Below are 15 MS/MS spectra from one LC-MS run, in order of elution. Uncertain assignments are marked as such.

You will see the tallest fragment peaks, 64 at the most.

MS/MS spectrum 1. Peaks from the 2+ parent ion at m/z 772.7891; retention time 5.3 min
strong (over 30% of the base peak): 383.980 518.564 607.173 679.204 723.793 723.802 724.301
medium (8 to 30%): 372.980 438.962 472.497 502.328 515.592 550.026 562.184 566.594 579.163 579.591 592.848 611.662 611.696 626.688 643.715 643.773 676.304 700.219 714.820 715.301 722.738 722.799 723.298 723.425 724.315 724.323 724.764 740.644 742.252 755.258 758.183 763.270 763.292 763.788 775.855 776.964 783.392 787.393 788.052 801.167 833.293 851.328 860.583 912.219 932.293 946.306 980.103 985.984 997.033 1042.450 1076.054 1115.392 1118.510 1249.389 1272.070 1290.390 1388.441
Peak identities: 787.393: y7; 1118.510: y10 +DSE; 758.183: b7; 912.219: b9-H2O; 946.306: b10-H3PO4; 723.802: parent-H3PO4²⁺; 763.788: parent-H2O²⁺
Candidate peptides:
* GSDS[Phospho]DSEGDNPEKK (prob. 0.30)
* GS[Phospho]DSDSEGDNPEKK (prob. 0.25)
* something else (prob. 0.45)
These differ only in where the modification sits.

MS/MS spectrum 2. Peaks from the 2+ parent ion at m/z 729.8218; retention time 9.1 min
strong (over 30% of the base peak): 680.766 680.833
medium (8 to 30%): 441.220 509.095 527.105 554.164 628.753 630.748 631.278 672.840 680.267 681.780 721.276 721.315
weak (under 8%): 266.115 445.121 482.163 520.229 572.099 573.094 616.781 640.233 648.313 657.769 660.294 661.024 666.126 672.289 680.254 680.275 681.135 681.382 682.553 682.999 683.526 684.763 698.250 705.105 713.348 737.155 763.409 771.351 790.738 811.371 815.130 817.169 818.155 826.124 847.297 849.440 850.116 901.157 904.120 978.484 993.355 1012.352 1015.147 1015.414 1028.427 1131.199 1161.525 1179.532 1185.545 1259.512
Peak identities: 520.229: y4; 648.313: y5 +K; 1259.512: y10; 482.163: b4; 698.250: b6 +ES; 1161.525: y10-H3PO4; 713.348: b7-H3PO4; 680.833: parent-H3PO4²⁺; 721.315: parent-NH3²⁺
Candidate peptides:
* AKS[Phospho]DESIKEEDK (prob. 0.55)
* AKSDES[Phospho]IKEEDK (prob. 0.35)
These differ only in where the modification sits.
Species: Homo sapiens

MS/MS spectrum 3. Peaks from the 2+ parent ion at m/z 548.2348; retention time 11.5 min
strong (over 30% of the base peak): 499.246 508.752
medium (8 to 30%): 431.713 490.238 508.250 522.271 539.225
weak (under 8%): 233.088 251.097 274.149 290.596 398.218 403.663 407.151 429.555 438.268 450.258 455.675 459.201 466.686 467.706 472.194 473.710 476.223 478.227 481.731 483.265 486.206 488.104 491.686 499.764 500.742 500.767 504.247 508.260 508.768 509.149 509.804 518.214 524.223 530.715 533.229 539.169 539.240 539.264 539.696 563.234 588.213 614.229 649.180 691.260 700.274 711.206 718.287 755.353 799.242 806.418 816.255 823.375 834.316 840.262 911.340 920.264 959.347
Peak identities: 522.271: y4; 834.316: b6; 504.247: y4-H2O; 233.088: b2-H2O; 476.223: b4-H3PO4; 823.375: b7-H3PO4; 499.246: parent-H3PO4²⁺; 539.225: parent-H2O²⁺
Candidate peptides:
* YSRS[Phospho]PYSR (prob. 0.75)
* YS[Phospho]RSPYSR (prob. 0.05)
* something else (prob. 0.20)
These differ only in where the modification sits.

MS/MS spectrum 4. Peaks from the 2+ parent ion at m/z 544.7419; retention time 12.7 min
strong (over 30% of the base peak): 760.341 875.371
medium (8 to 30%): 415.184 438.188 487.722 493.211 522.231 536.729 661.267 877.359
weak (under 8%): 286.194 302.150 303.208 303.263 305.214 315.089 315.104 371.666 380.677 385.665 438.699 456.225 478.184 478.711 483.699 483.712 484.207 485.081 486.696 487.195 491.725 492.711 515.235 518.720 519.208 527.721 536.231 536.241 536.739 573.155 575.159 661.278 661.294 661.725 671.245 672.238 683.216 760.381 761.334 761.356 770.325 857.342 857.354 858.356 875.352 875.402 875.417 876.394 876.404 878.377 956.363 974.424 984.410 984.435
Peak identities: 303.208: y2 +KR; 661.267: y4 +Y[Phospho]D; 760.341: y5 +V; 380.677: y5²⁺; 875.371: y6 +D; 438.188: y6²⁺; 974.424: y7 +V; 487.722: y7²⁺; 671.245: b5; 371.666: y5-H2O²⁺; 857.354: y6-H2O; 858.356: y6-NH3; 478.711: y7-H2O²⁺; 536.231: parent-NH3²⁺
Candidate peptides:
* NVDVY[Phospho]DKR (prob. 0.99)
Species: Homo sapiens

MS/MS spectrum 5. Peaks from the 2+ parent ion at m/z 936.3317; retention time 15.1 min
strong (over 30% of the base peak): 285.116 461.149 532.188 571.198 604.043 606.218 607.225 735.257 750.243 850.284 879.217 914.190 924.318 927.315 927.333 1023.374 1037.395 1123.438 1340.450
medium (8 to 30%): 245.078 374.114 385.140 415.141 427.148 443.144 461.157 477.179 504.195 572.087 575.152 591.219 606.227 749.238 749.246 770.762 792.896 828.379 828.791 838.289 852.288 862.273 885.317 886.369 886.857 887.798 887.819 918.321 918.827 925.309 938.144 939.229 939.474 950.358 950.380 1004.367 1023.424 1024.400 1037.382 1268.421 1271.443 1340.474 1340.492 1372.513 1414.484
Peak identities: 477.179: y3 +SY[Phospho]K; 606.218: y4 +E; 735.257: y5 +E; 850.284: y6 +D; 1123.438: y9 +SSV; 1340.474: y11 +GC[Carbamidomethyl]; 461.149: b4; 532.188: b5 +A; 749.238: b7 +GC[Carbamidomethyl]; 443.144: b4-H2O; 571.198: b6-H2O; 1004.367: b10-H2O; 504.195: a5; 927.333: parent-H2O²⁺
Candidate peptides:
* SEDEAGC[Carbamidomethyl]SSVDEESY[Phospho]K (prob. 0.90)
Species: Homo sapiens

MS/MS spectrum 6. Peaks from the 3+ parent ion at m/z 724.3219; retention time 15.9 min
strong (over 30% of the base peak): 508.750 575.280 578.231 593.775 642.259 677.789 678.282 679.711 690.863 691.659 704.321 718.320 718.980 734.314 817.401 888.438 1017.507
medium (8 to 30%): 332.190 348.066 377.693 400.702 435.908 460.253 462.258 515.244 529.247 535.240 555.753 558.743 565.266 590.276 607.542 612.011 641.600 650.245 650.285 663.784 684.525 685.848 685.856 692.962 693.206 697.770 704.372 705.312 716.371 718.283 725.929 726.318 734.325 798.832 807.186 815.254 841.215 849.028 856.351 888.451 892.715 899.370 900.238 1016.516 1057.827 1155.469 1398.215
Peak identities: 332.190: y3 +NAK; 460.253: y4 +Q; 575.280: y5 +D; 704.321: y6 +E; 817.401: y7 +L; 888.438: y8 +A; 1016.516: y9 +Q; 508.750: y9²⁺; 1155.469: b9; 578.231: b9²⁺; 642.259: b10²⁺ +Q; 677.789: b11²⁺ +A; 734.325: b12²⁺ +L; 798.832: b13²⁺ +E; 856.351: b14²⁺ +D; 529.247: b9-H3PO4²⁺; 691.659: parent-H3PO4³⁺; 718.320: parent-H2O³⁺
Candidate peptides:
* KKEENS[Phospho]TEEQALEDQNAK (prob. 0.60)
* KKEENST[Phospho]EEQALEDQNAK (prob. 0.25)
These differ only in where the modification sits.
Species: Homo sapiens

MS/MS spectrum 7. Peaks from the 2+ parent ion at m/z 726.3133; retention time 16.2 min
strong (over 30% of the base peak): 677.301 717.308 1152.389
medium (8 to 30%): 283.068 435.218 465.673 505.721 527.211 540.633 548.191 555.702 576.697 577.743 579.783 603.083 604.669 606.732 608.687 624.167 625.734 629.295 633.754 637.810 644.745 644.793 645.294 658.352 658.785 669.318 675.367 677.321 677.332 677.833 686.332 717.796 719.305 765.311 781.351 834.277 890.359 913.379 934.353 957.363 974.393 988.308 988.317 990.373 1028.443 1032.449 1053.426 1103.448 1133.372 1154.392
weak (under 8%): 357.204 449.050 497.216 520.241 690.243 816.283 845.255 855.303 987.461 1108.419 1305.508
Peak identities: 675.367: y7; 834.277: b7; 990.373: b9 +VG; 1103.448: b10 +L; 1305.508: b12 +SD; 644.745: b12-NH3²⁺; 677.321: parent-H3PO4²⁺; 717.308: parent-H2O²⁺; 717.796: parent-NH3²⁺
Candidate peptides:
* HQS[Phospho]ESQGVGLSDK (prob. 0.60)
* HQSES[Phospho]QGVGLSDK (prob. 0.25)
These differ only in where the modification sits.
Species: Homo sapiens

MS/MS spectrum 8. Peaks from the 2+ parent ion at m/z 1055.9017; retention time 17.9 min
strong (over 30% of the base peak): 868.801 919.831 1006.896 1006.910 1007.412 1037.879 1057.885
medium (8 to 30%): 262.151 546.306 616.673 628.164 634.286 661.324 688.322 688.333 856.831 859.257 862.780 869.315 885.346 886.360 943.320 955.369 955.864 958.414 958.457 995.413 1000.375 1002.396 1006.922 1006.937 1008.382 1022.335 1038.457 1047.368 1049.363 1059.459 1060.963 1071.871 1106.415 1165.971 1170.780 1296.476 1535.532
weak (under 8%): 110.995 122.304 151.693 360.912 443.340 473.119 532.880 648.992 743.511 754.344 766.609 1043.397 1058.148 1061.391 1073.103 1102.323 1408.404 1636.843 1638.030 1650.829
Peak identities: 262.151: y2 +SR; 546.306: y6; 661.324: y7 +D; 885.346: y9 +S[Phospho]G; 1000.375: y10 +D; 1006.910: parent-H3PO4²⁺; 1007.412: parent-H3PO4²⁺ iso1
Candidate peptides:
* S[Phospho]VSTPSEAGSQDS[Phospho]GDGAVGSR (prob. 0.55)
* SVSTPS[Phospho]EAGSQDS[Phospho]GDGAVGSR (prob. 0.10)
* SVSTPSEAGS[Phospho]QDS[Phospho]GDGAVGSR (prob. 0.10)
* SVST[Phospho]PSEAGSQDS[Phospho]GDGAVGSR (prob. 0.10)
* something else (prob. 0.15)
These differ only in where the modification sits.
Species: Homo sapiens

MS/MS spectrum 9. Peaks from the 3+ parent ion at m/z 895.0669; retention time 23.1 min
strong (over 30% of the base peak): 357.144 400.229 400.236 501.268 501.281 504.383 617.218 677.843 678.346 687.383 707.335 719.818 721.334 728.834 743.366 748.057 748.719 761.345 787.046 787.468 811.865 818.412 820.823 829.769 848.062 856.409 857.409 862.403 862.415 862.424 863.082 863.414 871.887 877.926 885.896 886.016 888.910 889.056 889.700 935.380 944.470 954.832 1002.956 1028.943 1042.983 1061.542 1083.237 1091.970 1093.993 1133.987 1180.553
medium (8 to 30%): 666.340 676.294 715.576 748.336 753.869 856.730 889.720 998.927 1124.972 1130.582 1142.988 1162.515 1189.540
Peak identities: 400.229: y3 +PQR; 501.281: y4 +T; 687.383: y6 +SV; 944.470: y8 +EQ; 677.843: y12²⁺; 761.345: y13²⁺ +S[Phospho]; 811.865: y14²⁺ +T; 676.294: b6; 1162.515: b11; 998.927: b18²⁺; 1091.970: b20²⁺ +SV; 1130.582: y21-H3PO4²⁺; 728.834: b14-H3PO4²⁺; 885.896: b17-H3PO4²⁺; 1042.983: b20-H3PO4²⁺; 1133.987: b21-NH3²⁺; 862.403: parent-H3PO4³⁺; 889.056: parent-H2O³⁺
Candidate peptides:
* S[Phospho]GTPPRQGSITS[Phospho]PQANEQSVTPQR (prob. 0.45)
* SGT[Phospho]PPRQGSITS[Phospho]PQANEQSVTPQR (prob. 0.25)
* S[Phospho]GTPPRQGS[Phospho]ITSPQANEQSVTPQR (prob. 0.05)
* something else (prob. 0.25)
These differ only in where the modification sits.

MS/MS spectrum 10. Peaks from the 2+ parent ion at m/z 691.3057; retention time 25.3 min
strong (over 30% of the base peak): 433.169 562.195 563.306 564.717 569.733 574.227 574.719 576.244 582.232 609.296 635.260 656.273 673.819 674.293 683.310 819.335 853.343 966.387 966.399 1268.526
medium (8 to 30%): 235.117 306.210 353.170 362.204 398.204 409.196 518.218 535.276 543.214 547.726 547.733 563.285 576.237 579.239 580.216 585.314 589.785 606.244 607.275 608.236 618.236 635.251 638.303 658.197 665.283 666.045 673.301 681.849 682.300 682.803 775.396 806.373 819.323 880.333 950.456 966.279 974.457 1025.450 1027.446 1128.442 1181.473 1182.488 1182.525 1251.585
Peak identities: 576.244: y4; 819.323: y6 +EN; 966.399: y7 +F; 547.733: y8²⁺ +Q; 1268.526: y10 +SS; 563.285: b5; 806.373: b7 +EN; 398.204: b4-H2O; 974.457: b9-H2O; 682.300: parent-H2O²⁺; 682.803: parent-H2O²⁺ iso1; 683.310: parent-H2O²⁺ iso2
Candidate peptides:
* LSSQFENSVY[Phospho]K (prob. 0.99)
Species: Homo sapiens

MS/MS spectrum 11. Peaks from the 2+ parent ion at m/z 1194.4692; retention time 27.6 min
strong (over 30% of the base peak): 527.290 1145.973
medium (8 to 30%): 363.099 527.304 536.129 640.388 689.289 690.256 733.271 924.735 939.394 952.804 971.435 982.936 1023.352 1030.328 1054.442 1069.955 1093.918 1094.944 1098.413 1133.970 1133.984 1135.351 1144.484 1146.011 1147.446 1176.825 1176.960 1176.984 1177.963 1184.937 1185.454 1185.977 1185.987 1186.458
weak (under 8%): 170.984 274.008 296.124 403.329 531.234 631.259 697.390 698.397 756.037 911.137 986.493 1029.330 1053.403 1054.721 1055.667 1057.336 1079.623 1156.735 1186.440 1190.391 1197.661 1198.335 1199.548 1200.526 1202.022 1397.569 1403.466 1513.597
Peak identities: 527.290: y5; 640.388: y6 +I; 697.390: y7 +G; 986.493: y10 +SSD; 1093.918: y20²⁺; 1185.454: parent-H2O²⁺; 1185.977: parent-NH3²⁺
Candidate peptides:
* SNC[Carbamidomethyl]LGTDEDS[Phospho]QDSSDGIPSAPR (prob. 0.35)
* S[Phospho]NC[Carbamidomethyl]LGTDEDSQDSSDGIPSAPR (prob. 0.10)
* SNC[Carbamidomethyl]LGTDEDSQDS[Phospho]SDGIPSAPR (prob. 0.05)
* SNC[Carbamidomethyl]LGTDEDSQDSS[Phospho]DGIPSAPR (prob. 0.05)
* something else (prob. 0.45)
These differ only in where the modification sits.

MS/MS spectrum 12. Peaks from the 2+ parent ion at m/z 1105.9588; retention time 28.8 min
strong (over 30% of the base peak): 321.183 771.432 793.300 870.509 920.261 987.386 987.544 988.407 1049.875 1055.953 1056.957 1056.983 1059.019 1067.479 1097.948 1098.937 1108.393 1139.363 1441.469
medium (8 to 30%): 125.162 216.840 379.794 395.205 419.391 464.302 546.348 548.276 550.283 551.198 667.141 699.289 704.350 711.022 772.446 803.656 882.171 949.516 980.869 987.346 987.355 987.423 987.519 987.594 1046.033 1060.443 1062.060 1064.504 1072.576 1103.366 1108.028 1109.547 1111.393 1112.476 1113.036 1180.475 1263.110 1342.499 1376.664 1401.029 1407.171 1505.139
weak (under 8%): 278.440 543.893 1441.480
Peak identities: 771.432: y6; 870.509: y7 +V; 1072.576: y9 +SD; 1139.363: b9; 920.261: b7-NH3; 1342.499: b12-H3PO4; 1056.983: parent-H3PO4²⁺
Candidate peptides:
* S[Phospho]AYQEYDSDSDVPEELKR (prob. 0.45)
* SAYQEY[Phospho]DSDSDVPEELKR (prob. 0.05)
* something else (prob. 0.50)
These differ only in where the modification sits.

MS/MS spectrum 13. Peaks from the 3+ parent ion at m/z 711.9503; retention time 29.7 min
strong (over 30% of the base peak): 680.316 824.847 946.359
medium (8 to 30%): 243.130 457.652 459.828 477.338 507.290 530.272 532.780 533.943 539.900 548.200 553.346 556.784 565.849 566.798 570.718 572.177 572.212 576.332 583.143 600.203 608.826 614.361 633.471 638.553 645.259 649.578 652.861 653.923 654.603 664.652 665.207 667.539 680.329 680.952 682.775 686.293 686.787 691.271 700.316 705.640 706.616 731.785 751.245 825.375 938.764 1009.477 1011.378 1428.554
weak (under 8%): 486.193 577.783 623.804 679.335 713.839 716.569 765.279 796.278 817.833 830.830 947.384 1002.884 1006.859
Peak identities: 686.293: y11²⁺; 824.847: y13²⁺ +NY; 946.359: y14²⁺ +Y[Phospho]; 243.130: b2 +LE; 600.203: b4 +Y[Phospho]N; 572.212: a4
Candidate peptides:
* LEY[Phospho]NYNSHNVY[Phospho]IMADK (prob. 0.70)
* LEY[Phospho]NY[Phospho]NSHNVYIMADK (prob. 0.10)
* something else (prob. 0.20)
These differ only in where the modification sits.

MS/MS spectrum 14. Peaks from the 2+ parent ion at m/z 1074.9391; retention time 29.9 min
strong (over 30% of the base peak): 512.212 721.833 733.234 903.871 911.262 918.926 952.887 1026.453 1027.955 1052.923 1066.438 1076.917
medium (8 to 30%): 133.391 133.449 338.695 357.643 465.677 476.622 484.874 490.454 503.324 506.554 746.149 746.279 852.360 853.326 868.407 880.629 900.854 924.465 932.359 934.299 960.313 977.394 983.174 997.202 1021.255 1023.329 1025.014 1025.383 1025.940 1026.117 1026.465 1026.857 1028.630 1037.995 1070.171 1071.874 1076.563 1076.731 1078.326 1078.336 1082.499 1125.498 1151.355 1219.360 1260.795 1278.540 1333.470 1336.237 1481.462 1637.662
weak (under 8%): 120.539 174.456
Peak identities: 1637.662: y13; 512.212: b4; 853.326: b7 +PED; 1025.383: b9 +GD; 1278.540: y10-H2O; 952.887: b16-H3PO4²⁺; 1025.940: parent-H3PO4²⁺; 1066.438: parent-NH3²⁺
Candidate peptides:
* T[Phospho]TKTPEDGDYSY[Phospho]EIIEK (prob. 0.20)
* TTKT[Phospho]PEDGDYSY[Phospho]EIIEK (prob. 0.20)
* T[Phospho]TKTPEDGDY[Phospho]SYEIIEK (prob. 0.15)
* T[Phospho]TKTPEDGDYS[Phospho]YEIIEK (prob. 0.10)
* something else (prob. 0.35)
These differ only in where the modification sits.

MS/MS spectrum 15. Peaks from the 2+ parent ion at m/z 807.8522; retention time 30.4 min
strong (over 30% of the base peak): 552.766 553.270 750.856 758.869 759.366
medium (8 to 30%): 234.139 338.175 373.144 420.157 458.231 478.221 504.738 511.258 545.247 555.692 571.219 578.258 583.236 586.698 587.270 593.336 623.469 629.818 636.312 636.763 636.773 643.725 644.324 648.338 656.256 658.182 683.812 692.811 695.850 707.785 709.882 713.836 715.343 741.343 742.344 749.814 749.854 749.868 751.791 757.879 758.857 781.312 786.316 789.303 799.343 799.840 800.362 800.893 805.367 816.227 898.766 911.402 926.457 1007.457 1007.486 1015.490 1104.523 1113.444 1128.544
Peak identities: 1007.486: y9; 1104.523: y10 +P; 552.766: y10²⁺; 692.811: y12²⁺ +LS[Phospho]; 587.270: y11-H3PO4²⁺; 683.812: y12-H2O²⁺; 758.869: parent-H3PO4²⁺; 799.343: parent-NH3²⁺; 553.270: y10²⁺ iso1; 759.366: parent-H3PO4²⁺ iso1; 799.840: parent-NH3²⁺ iso1
Candidate peptides:
* ETLS[Phospho]PPGNGC[Carbamidomethyl]AIYR (prob. 0.85)
* something else (prob. 0.15)
Species: Homo sapiens

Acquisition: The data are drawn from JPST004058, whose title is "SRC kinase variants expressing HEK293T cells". Sample: Homo sapiens. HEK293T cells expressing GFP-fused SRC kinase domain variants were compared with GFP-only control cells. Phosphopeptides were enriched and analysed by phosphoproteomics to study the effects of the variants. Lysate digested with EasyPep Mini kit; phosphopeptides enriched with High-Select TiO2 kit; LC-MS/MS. Recorded for this sample: strain: HEK293T; material: cell lysate; extract: TiO2 phosphopeptide enrichment. For digestion, trypsin was used.